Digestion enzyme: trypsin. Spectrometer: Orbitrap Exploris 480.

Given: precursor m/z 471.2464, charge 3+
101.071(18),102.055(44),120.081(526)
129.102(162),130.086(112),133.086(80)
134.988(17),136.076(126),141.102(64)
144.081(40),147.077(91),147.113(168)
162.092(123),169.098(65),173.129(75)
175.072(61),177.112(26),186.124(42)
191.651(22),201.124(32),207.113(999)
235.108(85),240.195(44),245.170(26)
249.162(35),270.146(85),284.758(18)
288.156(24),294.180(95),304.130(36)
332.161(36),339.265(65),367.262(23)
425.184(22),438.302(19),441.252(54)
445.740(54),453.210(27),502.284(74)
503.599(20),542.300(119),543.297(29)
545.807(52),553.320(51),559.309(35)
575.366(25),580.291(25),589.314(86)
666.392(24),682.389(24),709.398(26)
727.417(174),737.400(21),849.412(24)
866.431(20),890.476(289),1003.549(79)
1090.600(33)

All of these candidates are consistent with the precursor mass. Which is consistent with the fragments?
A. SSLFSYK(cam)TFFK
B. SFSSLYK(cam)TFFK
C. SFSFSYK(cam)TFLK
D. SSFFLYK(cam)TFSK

B, sequence SFSSLYK(cam)TFFK. For the b and y ions, the match counts are 9 for A, 13 for B, 5 for C and 4 for D.

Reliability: highly likely
Ion assignments: 120.081 is immonium F; 129.102 is y1-H2O; 130.086 is y1-NH3; 136.076 is immonium Y; 147.077 is internal SS-CO; 147.113 is y1; 173.129 is internal SL-CO; 175.072 is internal SS; 201.124 is internal SL; 207.113 is a2; 235.108 is b2; 270.146 is internal SSL-H2O; 288.156 is internal SSL; 294.180 is y2; 304.130 is b3-H2O; 441.252 is y3; 445.740 is y6++; 502.284 is y7++; 542.300 is y4; 545.807 is y8++; 589.314 is y9++; 709.398 is y5-H2O; 727.417 is y5; 890.476 is y6; 1003.549 is y7; 1090.600 is y8